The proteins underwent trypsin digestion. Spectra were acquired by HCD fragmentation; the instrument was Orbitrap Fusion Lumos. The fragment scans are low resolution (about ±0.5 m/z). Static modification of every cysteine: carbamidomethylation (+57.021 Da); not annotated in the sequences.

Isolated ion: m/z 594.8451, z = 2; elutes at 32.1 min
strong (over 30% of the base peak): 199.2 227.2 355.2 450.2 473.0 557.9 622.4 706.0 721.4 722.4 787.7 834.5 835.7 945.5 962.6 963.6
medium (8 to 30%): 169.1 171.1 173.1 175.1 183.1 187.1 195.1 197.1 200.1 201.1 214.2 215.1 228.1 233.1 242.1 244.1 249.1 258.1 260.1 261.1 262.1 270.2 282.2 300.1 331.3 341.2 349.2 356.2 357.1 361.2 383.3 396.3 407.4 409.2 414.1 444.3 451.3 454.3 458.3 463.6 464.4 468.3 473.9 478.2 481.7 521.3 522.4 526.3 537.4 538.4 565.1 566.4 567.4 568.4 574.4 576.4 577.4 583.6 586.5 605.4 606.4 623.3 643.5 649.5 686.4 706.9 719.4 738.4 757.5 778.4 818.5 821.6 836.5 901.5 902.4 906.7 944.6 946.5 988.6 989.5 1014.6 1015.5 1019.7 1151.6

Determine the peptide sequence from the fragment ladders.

The precursor has m/z 594.8451 and charge 2+, which gives a neutral mass of 1187.676 Da.

The y series goes from the C-terminus, and its starting value is water plus a proton (19.018):
y? 349.2: +330.2 = residues left unassigned
y? 450.2: +101.0 = T
y? 521.3: +71.1 = A
y? 622.4: +101.1 = T
y? 721.4: +99.0 = V
y? 834.5: +113.1 = L/I
y? 962.6: +128.1 = K/Q
MH+ - last y ion: 226.1 = possibly E + P, or L/I + L/I (order not shown)

Reading from the N-terminal end, the b series starts at a proton (1.007):
b2 227.2: +226.2 = possibly E + P, or L/I + L/I (order not shown)
b3 355.2: +128.0 = K/Q
b4 468.3: +113.1 = L/I
b5 567.4: +99.1 = V

Together the steps give <gap 226.2>(K/Q)LVTAT<gap 330.2>, with each open stretch written as its mass. Each L may be isoleucine.

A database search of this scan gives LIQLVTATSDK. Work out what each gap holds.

226.2 Da is LI, whose residues add up to 226.168.
330.2 Da is SDK, whose residues add up to 330.154.
Whole peptide: calculated 1187.676 Da, measured 1187.676.

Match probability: 99%
Peak assignments:
- 349.2: y(3)
- 450.2: y(4)
- 521.3: y(5)
- 261.1: y(5)++
- 622.4: y(6)
- 721.4: y(7)
- 361.2: y(7)++
- 834.5: y(8)
- 962.6: y(9)
- 227.2: b(2)
- 355.2: b(3)
- 468.3: b(4)
- 567.4: b(5)
- 944.6: y(9)-H2O
- 945.5: y(9)-NH3
- 199.2: a(2)
- 356.2: b(3) isotope
- 623.3: y(6) isotope
- 722.4: y(7) isotope
- 946.5: y(9)-NH3 isotope
- 963.6: y(9) isotope